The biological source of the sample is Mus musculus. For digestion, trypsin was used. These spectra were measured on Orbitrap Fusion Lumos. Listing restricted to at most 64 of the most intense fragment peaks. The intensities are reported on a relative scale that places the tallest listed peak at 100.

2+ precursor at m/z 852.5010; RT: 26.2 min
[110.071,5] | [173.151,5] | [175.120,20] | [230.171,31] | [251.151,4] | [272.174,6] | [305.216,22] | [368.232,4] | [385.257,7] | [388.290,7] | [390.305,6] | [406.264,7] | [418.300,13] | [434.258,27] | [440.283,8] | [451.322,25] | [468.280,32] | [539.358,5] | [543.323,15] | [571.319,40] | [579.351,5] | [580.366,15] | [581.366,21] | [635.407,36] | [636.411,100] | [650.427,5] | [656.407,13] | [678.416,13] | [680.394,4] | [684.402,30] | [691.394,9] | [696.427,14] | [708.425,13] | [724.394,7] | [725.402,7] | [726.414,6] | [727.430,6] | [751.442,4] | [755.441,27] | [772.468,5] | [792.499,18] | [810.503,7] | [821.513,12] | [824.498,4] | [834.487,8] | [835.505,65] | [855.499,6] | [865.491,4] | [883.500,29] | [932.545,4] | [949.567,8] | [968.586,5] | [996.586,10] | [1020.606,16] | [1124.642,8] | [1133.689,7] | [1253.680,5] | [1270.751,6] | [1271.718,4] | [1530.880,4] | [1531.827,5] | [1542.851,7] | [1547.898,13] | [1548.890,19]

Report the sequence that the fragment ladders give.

Taking the precursor at m/z 852.5010 with its charge of 2+, we get a neutral mass of 1702.987 Da.

y series, C-terminal residue first, counted from water plus a proton (19.018):
y1 451.322: +432.304 = K(+304.21)
y2 580.366: +129.044 = E
y3 708.425: +128.059 = Q
y4 821.513: +113.088 = L/I
y5 949.567: +128.054 = Q
y6 1020.606: +71.039 = A
y7 1133.689: +113.083 = L/I
y8 1270.751: +137.062 = H
From the end of the y ladder to the whole peptide (MH+): 433.24 = E with the terminal +304.21

The b series goes from the N-terminus, and its starting value is a proton (1.007):
b1 434.258: +433.251 = E with the terminal +304.21
b2 571.319: +137.061 = H
b3 684.402: +113.083 = L/I
b4 755.441: +71.039 = A
b5 883.500: +128.059 = Q
b6 996.586: +113.086 = L/I
b7 1124.642: +128.056 = Q
b8 1253.680: +129.038 = E
Going from the last b ion to the whole peptide (MH+ minus water): 432.30 = K(+304.21)

matched_peptide = (tmtpro)-EHLAQLQEK(tmtpro); calculated_mass = 1702.986 Da. Caveat: nothing in these steps tells L from I.

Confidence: secure
What each peak is:
imm(H)	110.071
whole tag	305.216
a1	406.264
b1	434.258
y1	451.322
a2	543.323
b2	571.319
y2	580.366
a3	656.407
b3	684.402
y3-NH3	691.394
y3	708.425
b4	755.441
y4	821.513
a5	855.499
b5-H2O	865.491
b5	883.500
y5-NH3	932.545
y5	949.567
a6	968.586
b6	996.586
y6	1020.606
b7	1124.642
y7	1133.689
b8	1253.680
y8	1270.751